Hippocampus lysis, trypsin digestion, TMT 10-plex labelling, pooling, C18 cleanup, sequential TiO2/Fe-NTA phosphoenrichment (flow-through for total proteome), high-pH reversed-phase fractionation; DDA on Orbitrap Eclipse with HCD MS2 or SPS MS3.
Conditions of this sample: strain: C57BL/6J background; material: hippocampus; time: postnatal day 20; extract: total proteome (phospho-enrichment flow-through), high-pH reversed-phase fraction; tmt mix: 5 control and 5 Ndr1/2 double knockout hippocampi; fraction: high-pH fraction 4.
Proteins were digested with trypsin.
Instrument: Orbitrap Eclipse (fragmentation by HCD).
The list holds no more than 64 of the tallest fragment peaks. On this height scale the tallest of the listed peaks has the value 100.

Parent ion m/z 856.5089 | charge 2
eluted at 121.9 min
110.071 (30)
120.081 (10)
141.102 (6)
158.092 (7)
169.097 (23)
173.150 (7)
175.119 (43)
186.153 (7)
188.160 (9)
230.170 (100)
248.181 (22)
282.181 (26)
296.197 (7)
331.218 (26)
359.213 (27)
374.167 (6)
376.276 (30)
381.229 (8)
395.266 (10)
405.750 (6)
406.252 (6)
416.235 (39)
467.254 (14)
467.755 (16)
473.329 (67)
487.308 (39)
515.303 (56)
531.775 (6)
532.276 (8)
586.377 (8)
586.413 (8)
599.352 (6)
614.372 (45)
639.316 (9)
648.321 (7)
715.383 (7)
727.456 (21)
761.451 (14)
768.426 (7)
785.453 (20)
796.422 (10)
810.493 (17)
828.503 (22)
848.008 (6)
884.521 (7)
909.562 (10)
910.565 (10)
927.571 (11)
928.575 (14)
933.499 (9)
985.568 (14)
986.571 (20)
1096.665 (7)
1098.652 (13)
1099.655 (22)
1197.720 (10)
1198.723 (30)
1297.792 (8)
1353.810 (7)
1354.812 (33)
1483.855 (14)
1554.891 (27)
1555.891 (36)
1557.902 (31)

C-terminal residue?
Arginine, i.e. R.

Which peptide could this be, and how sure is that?
[+229.1629]-EGVVITVPAIISER
P(correct): 99%

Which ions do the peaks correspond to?
ion	m/z
y1-NH3+	158.092
y1+	175.119
cleaved tag	230.170
internal PAI	282.181
a1+	331.218
b1+	359.213
y3-NH3+	374.167
internal PAII	395.266
b2+	416.235
a3+	487.308
b3+	515.303
a4+	586.377
b4+	614.372
b5+	727.456
y7-NH3+	768.426
y7+	785.453
b6-H2O+	810.493
b6+	828.503
y8+	884.521
b7-H2O+	909.562
b7-H2O+ isotope	910.565
b7+	927.571
y9+	985.568
y10+	1098.652
y11+	1197.720
y13+	1353.810

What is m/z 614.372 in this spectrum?
The peak at m/z 614.372 comes from b4+, that is, the first 4 residues (EGVV), charge 1+.

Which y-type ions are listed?
y1, y7, y8, y9, y10, y11 and y13.

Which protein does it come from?
Synaptosomal-associated protein 47 (Snap47, Q8R570), residues 206 to 219.

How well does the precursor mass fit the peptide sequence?
From the calculated m/z, 856.5114, an error of -2.9 ppm follows.